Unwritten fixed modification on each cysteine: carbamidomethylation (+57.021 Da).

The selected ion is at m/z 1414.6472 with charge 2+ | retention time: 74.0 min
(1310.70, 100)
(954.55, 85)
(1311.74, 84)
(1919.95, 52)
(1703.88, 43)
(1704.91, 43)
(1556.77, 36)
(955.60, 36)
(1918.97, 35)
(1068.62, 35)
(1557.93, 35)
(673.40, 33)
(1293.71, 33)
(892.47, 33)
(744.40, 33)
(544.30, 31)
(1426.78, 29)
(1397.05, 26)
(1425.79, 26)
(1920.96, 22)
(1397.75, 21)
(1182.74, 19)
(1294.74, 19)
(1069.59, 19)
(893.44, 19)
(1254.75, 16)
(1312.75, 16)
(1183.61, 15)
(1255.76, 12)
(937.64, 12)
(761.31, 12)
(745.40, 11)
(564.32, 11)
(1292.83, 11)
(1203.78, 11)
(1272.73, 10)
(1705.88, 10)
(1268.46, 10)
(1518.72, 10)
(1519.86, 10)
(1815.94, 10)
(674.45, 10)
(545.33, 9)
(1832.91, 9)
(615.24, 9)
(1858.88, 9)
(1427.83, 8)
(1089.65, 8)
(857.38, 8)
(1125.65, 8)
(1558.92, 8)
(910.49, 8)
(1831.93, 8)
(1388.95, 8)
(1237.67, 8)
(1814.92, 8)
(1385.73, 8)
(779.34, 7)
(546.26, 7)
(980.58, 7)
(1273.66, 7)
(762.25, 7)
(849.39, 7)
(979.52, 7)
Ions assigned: 1310.70 y11 | 954.55 y8 | 1311.74 y11+i | 1919.95 y16+i | 1703.88 y14 | 1704.91 y14+i | 1556.77 y13 | 955.60 y8+i | 1918.97 y16 | 1068.62 y9 | 1557.93 y13+i | 673.40 y5 | 1293.71 y11-NH3 | 892.47 b8-H2O | 744.40 y6 | 544.30 y4 | 1425.79 y12 | 1182.74 y10 | 1294.74 y11-NH3+i | 1069.59 y9+i | 1254.75 b11-H2O | 1183.61 y10+i | 1255.76 b11-H2O+i | 745.40 y6+i | 564.32 b5-H2O | 1272.73 b11 | 1518.72 b13 | 1519.86 b13+i | 1815.94 y15-NH3+i | 674.45 y5+i | 545.33 y4+i | 1832.91 y15+i | 857.38 y7 | 1125.65 b10 | 910.49 b8 | 1831.93 y15 | 1814.92 y15-NH3 | 1385.73 b12-H2O | 779.34 b7-H2O | 980.58 b9-NH3 | 1273.66 b11+i | 979.52 b9-H2O
What it could be:
1. EFFGTSQLSQFMDQNNPLAEMTHR | 99%
Modified residues: none
Monoisotopic mass: 2827.2694 Da
Intensity explained: 79%
From protein: DNA-directed RNA polymerase subunit beta (rpoB, U1GE03)
Species: Cutibacterium granulosum
Measured neutral mass: 2827.280 Da
Order taken from the database: E1-L8, M21-R24

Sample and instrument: Taxonomy: Cutibacterium granulosum DSM 20700. Proteins were proteolysed with trypsin. Fragmentation was carried out by CID, with Orbitrap Fusion Lumos as the instrument. Fragments were measured at unit resolution, so match them within 0.5 m/z.